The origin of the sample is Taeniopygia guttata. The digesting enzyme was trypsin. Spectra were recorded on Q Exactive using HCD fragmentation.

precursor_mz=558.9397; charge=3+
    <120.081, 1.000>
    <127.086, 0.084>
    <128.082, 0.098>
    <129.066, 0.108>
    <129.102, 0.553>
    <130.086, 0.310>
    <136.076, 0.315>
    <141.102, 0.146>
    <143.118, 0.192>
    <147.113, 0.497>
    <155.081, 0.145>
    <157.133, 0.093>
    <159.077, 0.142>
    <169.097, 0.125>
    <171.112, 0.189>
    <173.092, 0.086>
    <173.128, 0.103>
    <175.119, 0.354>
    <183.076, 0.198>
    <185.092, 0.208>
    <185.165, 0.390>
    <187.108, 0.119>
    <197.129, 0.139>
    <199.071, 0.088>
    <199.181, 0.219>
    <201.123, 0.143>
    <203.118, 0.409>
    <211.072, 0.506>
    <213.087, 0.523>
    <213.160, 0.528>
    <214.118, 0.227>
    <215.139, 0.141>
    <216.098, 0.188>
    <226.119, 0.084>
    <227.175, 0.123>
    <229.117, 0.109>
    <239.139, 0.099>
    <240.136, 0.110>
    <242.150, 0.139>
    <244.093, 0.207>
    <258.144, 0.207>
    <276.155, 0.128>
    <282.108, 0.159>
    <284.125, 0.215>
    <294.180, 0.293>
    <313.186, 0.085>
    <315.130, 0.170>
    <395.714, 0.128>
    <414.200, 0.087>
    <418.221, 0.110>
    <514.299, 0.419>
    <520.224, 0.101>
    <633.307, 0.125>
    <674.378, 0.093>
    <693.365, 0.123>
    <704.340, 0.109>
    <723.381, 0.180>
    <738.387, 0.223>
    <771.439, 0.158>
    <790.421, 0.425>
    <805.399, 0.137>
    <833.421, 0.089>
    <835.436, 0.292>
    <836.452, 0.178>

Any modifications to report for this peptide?
No, none to report.

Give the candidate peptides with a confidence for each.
{"NEAVQSLQTAIEDEK": 0.90}

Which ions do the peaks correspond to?
y1-H2O (129.102) | y1-NH3 (130.086) | y1 (147.113) | a2 (216.098) | b2 (244.093) | y2-H2O (258.144) | y2 (276.155) | b3 (315.130) | b4 (414.200) | y4 (520.224) | y5 (633.307) | y6 (704.340) | y7 (805.399)

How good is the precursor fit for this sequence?
The calculated value is m/z 558.9442, and the resulting error is -8.1 ppm.